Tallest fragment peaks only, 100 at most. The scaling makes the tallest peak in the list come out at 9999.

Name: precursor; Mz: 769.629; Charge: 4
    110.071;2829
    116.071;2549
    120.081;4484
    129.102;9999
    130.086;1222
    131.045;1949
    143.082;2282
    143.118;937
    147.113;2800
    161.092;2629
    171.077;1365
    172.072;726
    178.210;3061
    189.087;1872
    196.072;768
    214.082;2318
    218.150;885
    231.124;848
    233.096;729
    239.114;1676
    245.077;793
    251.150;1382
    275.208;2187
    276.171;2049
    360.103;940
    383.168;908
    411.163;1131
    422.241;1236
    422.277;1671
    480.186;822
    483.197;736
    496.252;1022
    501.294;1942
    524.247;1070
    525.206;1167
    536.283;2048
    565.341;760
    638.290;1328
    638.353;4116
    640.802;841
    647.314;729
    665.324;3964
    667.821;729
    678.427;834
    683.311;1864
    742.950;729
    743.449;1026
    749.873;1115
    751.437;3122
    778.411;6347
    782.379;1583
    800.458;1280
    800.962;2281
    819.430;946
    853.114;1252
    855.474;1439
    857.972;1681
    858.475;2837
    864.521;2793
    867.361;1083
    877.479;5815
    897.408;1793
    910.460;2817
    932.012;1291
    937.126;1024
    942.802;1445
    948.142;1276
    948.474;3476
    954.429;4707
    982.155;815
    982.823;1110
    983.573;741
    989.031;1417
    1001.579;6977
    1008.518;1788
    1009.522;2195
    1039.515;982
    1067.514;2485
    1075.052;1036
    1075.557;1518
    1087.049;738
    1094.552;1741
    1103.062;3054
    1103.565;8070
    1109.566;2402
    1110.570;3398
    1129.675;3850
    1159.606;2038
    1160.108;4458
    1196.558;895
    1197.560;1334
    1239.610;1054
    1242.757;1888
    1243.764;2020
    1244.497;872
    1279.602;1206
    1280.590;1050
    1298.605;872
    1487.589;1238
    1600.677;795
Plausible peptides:
#1 [Acetyl]-STNGDTHLGGDN[Deamidated]FDDEIIKHLISEFKK as its M+2 isotope [0.55]
#2 [Acetyl]-STN[Deamidated]GDTHLGGDNFDDEIIKHLISEFKK as its M+2 isotope [0.25]
#3 [Acetyl]-STNGDTHLGGDNFDDEIIKHLISEFKK as its M+3 isotope [0.10]
#4 [Acetyl]-STN[Deamidated]GDTHLGGDN[Deamidated]FDDEIIKHLISEFKK as its M+1 isotope [0.10]
Ion assignments, taking the likeliest candidate: Imm-H (110.07), Imm-F (120.08), y1-H2O (129.10), y1-NH3 (130.09), y1 (147.11), y6+++ (251.15), y2 (275.21), internal DDE (360.10), internal GDTH (411.16), y3 (422.28), b10-NH3++ (483.20), y8++ (501.29), y9++ (565.34), y5 (638.35), y11++ (678.43), y12++ (742.95), y12++ isotope (743.45), y6 (751.44), y13++ (800.46), y13++ isotope (800.96), y21+++ (819.43), y22+++ (853.11), y14++ (857.97), y14++ isotope (858.48), y7 (864.52), y24+++ (910.46), y25+++ (948.47), y26+++ (982.16), y8-H2O (983.57), y16++ (989.03), y8 (1001.58), y18++ (1075.05), y18++ isotope (1075.56), y19-H2O++ (1094.55), y19++ (1103.57), y9 (1129.68), y20++ (1160.11), y10 (1242.76), y10 isotope (1243.76)

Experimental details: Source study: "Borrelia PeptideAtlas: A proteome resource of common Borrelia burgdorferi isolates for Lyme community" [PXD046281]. Organism: Borreliella burgdorferi. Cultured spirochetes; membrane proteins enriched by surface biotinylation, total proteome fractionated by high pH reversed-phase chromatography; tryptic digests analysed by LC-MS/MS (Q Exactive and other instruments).